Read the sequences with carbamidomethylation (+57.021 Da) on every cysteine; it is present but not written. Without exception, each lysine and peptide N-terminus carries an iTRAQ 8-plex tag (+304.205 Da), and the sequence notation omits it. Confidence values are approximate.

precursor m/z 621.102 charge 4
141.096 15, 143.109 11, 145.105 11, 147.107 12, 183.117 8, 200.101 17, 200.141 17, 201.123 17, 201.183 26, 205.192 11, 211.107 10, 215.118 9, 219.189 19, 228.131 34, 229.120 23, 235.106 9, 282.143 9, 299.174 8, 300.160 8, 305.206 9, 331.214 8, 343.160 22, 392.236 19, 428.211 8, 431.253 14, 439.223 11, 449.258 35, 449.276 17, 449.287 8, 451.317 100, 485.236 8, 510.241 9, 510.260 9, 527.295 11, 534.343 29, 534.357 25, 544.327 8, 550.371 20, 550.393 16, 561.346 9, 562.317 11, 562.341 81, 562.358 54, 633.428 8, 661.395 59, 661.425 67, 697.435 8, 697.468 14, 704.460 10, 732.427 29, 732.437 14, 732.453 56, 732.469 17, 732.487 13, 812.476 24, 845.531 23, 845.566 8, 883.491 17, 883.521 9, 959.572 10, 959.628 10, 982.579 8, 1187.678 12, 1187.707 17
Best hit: SGLVALNLDIAQVADFVK
ID confidence: high
Modifications: only the fixed ones
Elemental formula: C99[13C]14H189N27[15N]2O32
Explained intensity: 44%
Bonds covered: 14 of 17
Order not shown by the fragments: L8-D9, I10-Q12
Peak labels: y1 = 451.317; y2 = 550.393; y3 = 697.468; y4 = 812.476; y5 = 883.521; y6 = 982.579; b1 = 392.236; b2 = 449.258; b3 = 562.358; b4 = 661.425; b5 = 732.453; b6 = 845.531; b7 = 959.572; b9 = 1187.707; b2-H2O = 431.253; b3-H2O = 544.327; a3 = 534.357; a4 = 633.428; a5 = 704.460; ALN internal = 299.174; NLD internal = 343.160; DIAQ internal = 428.211

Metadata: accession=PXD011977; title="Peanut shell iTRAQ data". The sample was taken from Arachis hypogaea. The sample: run type: fraction series; material: shell; extract: high-pH reversed-phase peptide fraction; itraq channels: mixed treatment conditions. Protein digestion was performed with trypsin. Recorded on TripleTOF 5600.